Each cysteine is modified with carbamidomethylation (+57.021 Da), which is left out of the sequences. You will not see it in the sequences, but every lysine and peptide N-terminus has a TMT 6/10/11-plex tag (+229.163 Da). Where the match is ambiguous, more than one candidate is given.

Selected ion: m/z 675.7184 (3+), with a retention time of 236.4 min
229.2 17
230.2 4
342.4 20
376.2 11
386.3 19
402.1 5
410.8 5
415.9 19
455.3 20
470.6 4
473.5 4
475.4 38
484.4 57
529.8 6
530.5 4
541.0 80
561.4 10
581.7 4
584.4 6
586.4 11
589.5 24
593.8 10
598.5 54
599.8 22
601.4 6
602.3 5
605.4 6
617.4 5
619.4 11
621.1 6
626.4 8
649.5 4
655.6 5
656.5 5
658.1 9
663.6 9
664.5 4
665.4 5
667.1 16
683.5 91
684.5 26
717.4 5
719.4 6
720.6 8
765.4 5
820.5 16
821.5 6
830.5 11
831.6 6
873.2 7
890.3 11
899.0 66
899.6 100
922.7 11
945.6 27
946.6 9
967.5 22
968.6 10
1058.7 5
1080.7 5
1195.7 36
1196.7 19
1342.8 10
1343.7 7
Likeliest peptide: EFVNTFIDFPKPL - firm, 99%
Mods: only the fixed ones
Monoisotopic mass: 2024.1388 Da
Precursor error: -2.7 ppm
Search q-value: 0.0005
Observed mass: 2024.133 Da
Order taken from the database: E1-V3, P12-L13
Matched peaks:
| m/z | ion |
|---|---|
| 229.2 | y(2) |
| 586.4 | y(3) |
| 683.5 | y(4) |
| 342.4 | y(4)^2 |
| 830.5 | y(5) |
| 415.9 | y(5)^2 |
| 945.6 | y(6) |
| 473.5 | y(6)^2 |
| 1058.7 | y(7) |
| 529.8 | y(7)^2 |
| 605.4 | b(3) |
| 719.4 | b(4) |
| 820.5 | b(5) |
| 967.5 | b(6) |
| 484.4 | b(6)^2 |
| 1080.7 | b(7) |
| 541.0 | b(7)^2 |
| 1195.7 | b(8) |
| 598.5 | b(8)^2 |
| 1342.8 | b(9) |
| 720.6 | b(10)^2 |
| 899.0 | b(11)^2 |
| 475.4 | b(6)-H2O^2 |
| 589.5 | b(8)-H2O^2 |
| 890.3 | b(11)-H2O^2 |
| 684.5 | y(4) isotope |
| 821.5 | b(5) isotope |
| 831.6 | y(5) isotope |
| 946.6 | y(6) isotope |
| 968.6 | b(6) isotope |
| 1196.7 | b(8) isotope |
| 1343.7 | b(9) isotope |

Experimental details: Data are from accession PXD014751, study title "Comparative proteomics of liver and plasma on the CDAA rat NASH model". Source species: Rattus norvegicus. Experimental condition: strain: Han Wistar (RjHan:WI); time: 12 weeks on diet; diet: CDAA and CSAA animals mixed in one TMT plex. Proteins were subjected to digestion with trypsin. Tandem mass spectra were obtained on Orbitrap Fusion Lumos by means of CID fragmentation. Fragment tolerance: 0.5 m/z.